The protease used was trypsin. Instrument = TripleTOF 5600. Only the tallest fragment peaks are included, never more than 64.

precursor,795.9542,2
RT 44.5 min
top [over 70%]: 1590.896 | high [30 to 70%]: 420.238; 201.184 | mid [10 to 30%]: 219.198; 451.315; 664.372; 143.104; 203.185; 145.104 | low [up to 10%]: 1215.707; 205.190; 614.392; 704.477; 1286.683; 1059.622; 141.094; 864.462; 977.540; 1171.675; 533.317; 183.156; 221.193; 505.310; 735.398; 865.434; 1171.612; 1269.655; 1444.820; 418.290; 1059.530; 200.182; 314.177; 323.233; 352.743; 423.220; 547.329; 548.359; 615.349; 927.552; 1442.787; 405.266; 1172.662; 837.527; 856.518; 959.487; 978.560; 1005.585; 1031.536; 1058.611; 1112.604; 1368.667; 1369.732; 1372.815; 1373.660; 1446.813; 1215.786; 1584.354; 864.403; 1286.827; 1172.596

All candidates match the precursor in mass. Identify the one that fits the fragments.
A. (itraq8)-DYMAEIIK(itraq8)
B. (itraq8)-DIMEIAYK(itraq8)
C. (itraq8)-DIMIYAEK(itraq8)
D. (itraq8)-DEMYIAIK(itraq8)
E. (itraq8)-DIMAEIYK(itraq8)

Option E. Counting the matched b and y ions gives 3 for A, 8 for B, 6 for C, 3 for D and 10 for E.

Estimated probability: 98%
Explained peaks: b1 at 420.24, y1 at 451.32, b2 at 533.32, y2 at 614.39, b3 at 664.37, b4 at 735.40, y4 at 856.52, b5 at 864.46, y5 at 927.55, b6 at 977.54, y6 at 1058.61, y7 at 1171.68